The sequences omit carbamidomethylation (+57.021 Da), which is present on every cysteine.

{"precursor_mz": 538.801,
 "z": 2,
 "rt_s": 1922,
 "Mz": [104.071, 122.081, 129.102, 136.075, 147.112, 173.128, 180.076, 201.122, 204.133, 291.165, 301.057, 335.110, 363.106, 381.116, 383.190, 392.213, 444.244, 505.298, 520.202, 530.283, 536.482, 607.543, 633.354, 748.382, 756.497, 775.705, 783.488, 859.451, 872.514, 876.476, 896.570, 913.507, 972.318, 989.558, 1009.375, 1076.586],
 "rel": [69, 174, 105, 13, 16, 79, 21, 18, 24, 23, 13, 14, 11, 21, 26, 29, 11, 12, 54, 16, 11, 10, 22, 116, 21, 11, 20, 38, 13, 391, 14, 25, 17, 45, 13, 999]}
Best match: SLKDQITSGK
Match confidence: almost certain, 99%
Modifications: none | Chemical formula: C45H81N13O17 | Monoisotopic mass: 1075.5873 Da | Matched intensity: 77% | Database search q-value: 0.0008 | From protein: Serine/threonine-protein kinase Chk2 (CHEK2, O96017) | Location: 435-444 | Taxon: Homo sapiens | Neutral mass: 1075.587 Da | Residues the ladder does not order: none
Peak identities:
  1076.586 parent
  876.476 y8
  748.382 y7
  129.102 y1-H2O
  173.128 a2
  989.558 y9
  859.451 y8-NH3
  392.213 y4
  204.133 y2
  291.165 y3
  633.354 y6
  201.122 b2
  147.112 y1
  530.283 parent-NH3^2
  505.298 y5
  444.244 b4

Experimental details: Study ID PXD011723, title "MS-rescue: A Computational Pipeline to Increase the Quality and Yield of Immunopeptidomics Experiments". The sample originates from Homo sapiens. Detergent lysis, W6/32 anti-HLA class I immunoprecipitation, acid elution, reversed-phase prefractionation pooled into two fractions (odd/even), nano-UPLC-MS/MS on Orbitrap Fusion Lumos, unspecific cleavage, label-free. Sample conditions: strain: Jurkat; material: cells; health: T-cell acute lymphoblastic leukemia; treatment: lysis with sodium deoxycholate; dose: 0.25% (w/v); extract: HLA class I immunoprecipitation (W6/32); fraction: pooled odd fractions. The samples were not digested with a protease. Mass spectrometer used: Orbitrap Fusion Lumos.